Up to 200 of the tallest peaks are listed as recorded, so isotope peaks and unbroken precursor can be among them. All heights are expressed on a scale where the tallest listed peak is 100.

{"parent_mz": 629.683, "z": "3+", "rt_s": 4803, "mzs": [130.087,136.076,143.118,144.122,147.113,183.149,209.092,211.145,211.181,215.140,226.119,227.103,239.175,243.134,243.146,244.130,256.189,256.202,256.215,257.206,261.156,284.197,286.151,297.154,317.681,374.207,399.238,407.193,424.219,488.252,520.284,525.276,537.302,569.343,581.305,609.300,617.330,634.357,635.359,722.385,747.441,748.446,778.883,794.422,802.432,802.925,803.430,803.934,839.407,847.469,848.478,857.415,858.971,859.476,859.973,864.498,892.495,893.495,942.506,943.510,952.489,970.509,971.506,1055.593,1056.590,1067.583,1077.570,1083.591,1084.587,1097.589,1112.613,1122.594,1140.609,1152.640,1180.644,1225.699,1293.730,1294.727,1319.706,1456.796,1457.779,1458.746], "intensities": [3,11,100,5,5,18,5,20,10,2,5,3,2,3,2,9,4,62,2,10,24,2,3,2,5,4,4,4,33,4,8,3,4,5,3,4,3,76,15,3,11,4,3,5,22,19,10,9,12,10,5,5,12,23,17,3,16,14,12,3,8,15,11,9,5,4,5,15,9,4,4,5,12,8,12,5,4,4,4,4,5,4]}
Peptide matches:
  [Carbamidomethyl]-LLERPPEFTLPLYNK (probable)
PTMs: carbamidomethylation on the N-terminus; Molecular formula: C89H139N21O24; Calculated monoisotopic mass: 1886.0302 Da; Intensity explained: 70%; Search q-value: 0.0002; Species: Mus musculus
Ions assigned:
130.087 → y1-NH3
136.076 → immonium Y
143.118 → a1
144.122 → a1 isotope
147.113 → y1
183.149 → internal LP-CO
209.092 → internal PE-H2O
211.145 → internal LP
215.140 → internal TL
227.103 → internal PE
243.134 → internal LE
243.146 → y2-H2O
244.130 → y2-NH3
256.202 → a2
257.206 → a2 isotope
261.156 → y2
284.197 → b2
286.151 → internal ER
317.681 → y5++
374.207 → internal PLY
399.238 → internal LER
407.193 → y3-NH3
424.219 → y3
488.252 → internal PLYN
520.284 → b8++
537.302 → y4
569.343 → b4
617.330 → y5-NH3
634.357 → y5
635.359 → y5 isotope
747.441 → y6
748.446 → y6 isotope
802.432 → y13++
858.971 → y14++
859.476 → y14++ isotope
859.973 → y14++ 2nd isotope
864.498 → a7
892.495 → b7
893.495 → b7 isotope
1112.613 → a9
1122.594 → b9-H2O
1140.609 → b9
1456.796 → y12-H2O
1457.779 → y12-NH3

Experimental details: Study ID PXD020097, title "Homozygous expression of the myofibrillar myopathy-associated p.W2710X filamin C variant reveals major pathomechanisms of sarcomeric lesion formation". The sample material stems from Mus musculus. Sample conditions: material: soleus muscle fiber sarcoplasm, laser-microdissected; extract: tryptic digest. Digestion: trypsin. Tandem mass spectra were obtained on Q Exactive.